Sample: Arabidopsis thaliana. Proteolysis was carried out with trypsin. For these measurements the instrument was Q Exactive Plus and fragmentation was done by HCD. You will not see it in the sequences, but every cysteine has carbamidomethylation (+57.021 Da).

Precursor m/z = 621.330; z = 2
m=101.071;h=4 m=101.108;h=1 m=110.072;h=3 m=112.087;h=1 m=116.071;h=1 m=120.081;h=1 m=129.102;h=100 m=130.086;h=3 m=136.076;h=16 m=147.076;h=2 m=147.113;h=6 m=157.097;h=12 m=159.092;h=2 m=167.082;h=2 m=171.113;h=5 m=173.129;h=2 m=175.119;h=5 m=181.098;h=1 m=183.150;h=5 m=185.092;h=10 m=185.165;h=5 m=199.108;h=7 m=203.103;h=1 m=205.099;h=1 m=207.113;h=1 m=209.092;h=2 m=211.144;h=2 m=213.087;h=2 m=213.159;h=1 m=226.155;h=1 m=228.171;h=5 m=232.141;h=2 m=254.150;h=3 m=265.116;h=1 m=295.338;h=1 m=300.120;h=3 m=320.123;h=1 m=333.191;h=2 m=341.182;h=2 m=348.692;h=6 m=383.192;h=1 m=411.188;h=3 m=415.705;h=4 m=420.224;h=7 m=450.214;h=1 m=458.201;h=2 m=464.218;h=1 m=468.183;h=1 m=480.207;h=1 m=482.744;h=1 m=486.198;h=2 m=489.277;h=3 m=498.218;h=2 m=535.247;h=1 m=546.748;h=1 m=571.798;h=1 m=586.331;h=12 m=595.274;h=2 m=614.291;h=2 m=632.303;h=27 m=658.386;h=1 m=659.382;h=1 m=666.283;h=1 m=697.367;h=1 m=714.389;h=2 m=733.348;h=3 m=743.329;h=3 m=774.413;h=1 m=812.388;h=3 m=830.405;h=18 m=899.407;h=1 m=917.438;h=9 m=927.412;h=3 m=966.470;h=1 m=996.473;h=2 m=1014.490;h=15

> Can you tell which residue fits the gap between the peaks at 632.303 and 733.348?
The spacing of 101.045 matches threonine (T), whose residue mass is 101.048.

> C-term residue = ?
K, that is, lysine.

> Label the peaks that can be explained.
147.113 y1+ +K; 333.191 y2+ +W; 420.224 y3+ +S; 535.247 y4+ +D; 632.303 y5+ +P; 733.348 y6+ +T; 830.405 y7+ +P; 415.705 y7++; 917.438 y8+ +S; 1014.490 y9+ +P; 571.798 y10++ +K; 228.171 b2+ +VK; 129.102 y1-H2O+; 130.086 y1-NH3+; 614.291 y5-H2O+; 812.388 y7-H2O+; 450.214 y8-H2O++; 996.473 y9-H2O+; 211.144 b2-NH3+; 300.120 int PDS; 383.192 int PSPT; 411.188 int PTPD; 486.198 int PDSW; 498.218 int PTPDS; 595.274 int PSPTPD; 101.108 immonium K; 159.092 immonium W

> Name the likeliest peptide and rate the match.
VKPSPTPDSWK
ID confidence: firm, 99%

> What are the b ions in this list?
b2.

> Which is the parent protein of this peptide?
ATPase 2, plasma membrane-type (AHA2, P19456), residues 695 to 705; it is shared, with other genes numbering 10.